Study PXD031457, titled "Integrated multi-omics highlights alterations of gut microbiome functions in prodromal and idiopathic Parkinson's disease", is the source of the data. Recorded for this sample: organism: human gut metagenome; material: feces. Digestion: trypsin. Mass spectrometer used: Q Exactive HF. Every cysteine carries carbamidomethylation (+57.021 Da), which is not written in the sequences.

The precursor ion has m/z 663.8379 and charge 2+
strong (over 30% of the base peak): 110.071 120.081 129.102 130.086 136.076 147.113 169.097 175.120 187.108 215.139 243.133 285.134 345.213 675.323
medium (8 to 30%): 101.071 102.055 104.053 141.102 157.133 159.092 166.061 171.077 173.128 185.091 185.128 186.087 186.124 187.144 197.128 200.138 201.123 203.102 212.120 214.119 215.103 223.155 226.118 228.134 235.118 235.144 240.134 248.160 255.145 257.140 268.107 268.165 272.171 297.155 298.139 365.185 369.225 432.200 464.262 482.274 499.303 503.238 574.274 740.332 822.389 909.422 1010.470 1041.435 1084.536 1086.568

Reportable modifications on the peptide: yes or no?
No reportable modification.

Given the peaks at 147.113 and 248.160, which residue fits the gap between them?
The gap comes to 101.047. The residue that fits is threonine (T), residue mass 101.048.

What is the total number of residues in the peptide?
Peptide length = 11 residues.

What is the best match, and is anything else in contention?
IEDTSWIHPTK
Conf.: confident, 99%
Other candidates: -

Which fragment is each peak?
Imm-E at 102.055 | Imm-H at 110.071 | y1-H2O at 129.102 | y1-NH3 at 130.086 | y1 at 147.113 | Imm-W at 159.092 | a2 at 215.139 | b2 at 243.133 | y2 at 248.160 | y3 at 345.213 | y4-H2O at 464.262 | y4 at 482.274 | y9 at 1084.536

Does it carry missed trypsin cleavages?
There are none.

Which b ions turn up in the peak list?
b2.

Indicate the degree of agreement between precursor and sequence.
By calculation the m/z is 663.8381, which means an error of -0.2 ppm.

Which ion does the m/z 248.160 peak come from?
m/z 248.160 represents y2, namely the last 2 residues (TK), charge 1+.